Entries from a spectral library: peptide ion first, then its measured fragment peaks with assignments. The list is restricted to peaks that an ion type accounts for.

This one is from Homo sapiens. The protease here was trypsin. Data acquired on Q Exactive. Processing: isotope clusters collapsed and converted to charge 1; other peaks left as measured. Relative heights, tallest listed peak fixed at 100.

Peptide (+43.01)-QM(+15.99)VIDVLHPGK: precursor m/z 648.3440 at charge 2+
[110.071, 67] Imm-H
[129.102, 35] y1-H2O
[130.085, 11] y1-NH3
[147.112, 26] y1
[172.071, 39] b1
[204.133, 23] y2
[255.108, 11] b2-CH4SO
[301.185, 100] y3
[302.079, 37] b2-NH3
[319.105, 74] b2
[328.184, 22] int. VID
[420.232, 13] y4-H2O
[438.243, 31] y4
[465.244, 22] int. DVLH
[765.416, 37] y7
[878.503, 60] y8
[977.567, 22] y9
Confidence: 90%

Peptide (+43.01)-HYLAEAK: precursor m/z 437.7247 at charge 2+
[110.071, 85] Imm-H
[129.102, 88] y1-H2O
[130.086, 52] y1-NH3
[136.075, 21] Imm-Y
[147.112, 100] y1
[153.077, 36] a1
[181.072, 27] b1
[218.149, 61] y2
[277.154, 11] int. YL
[329.181, 13] y3-H2O
[344.135, 17] b2
[418.227, 28] y4
[531.314, 20] y5
[694.375, 30] y6
Confidence: 85%